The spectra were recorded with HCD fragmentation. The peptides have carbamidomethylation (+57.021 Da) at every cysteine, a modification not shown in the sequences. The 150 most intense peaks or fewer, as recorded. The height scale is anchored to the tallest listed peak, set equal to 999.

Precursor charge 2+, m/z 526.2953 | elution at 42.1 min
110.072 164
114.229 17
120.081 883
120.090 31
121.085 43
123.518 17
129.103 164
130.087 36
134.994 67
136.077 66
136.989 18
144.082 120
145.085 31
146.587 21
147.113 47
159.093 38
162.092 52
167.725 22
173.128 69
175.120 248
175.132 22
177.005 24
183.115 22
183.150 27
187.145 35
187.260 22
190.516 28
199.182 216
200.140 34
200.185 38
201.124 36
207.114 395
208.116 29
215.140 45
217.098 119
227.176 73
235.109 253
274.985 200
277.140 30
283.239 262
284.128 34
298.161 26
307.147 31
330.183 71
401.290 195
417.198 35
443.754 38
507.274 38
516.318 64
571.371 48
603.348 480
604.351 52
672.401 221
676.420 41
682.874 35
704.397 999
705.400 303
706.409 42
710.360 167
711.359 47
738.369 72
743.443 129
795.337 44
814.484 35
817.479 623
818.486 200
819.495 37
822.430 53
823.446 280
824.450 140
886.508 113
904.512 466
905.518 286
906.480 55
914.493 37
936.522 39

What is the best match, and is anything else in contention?
FSLTSDLIR
Reliability: high, 99%

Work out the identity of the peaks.
F immonium = 120.081, F immonium M+1 = 121.085, SL-28 internal = 173.128, y1 = 175.120, SL-18 internal = 183.115, LT-28 internal = 187.145, LI-28 internal = 199.182, LI-28 internal M+1 = 200.185, SL internal = 201.124, a2 = 207.114, a2 M+1 = 208.116, LT internal = 215.140, b2-18 = 217.098, LI internal = 227.176, b2 = 235.109, b3-18 = 330.183, y3 = 401.290, LTSD internal = 417.198, y8-18^2+ = 443.754, y4 = 516.318, y5 = 603.348, y5 M+1 = 604.351, y6 = 704.397, y6 M+1 = 705.400, y6 M+2 = 706.409, y7 = 817.479, y7 M+1 = 818.486, y7 M+2 = 819.495, y8-18 = 886.508, y8 = 904.512, y8 M+1 = 905.518

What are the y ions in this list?
y1, y3, y4, y5, y6, y7 and y8.

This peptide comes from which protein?
Zinc finger and SCAN domain-containing protein 26 (ZSCAN26, Q16670), residues 403 to 411.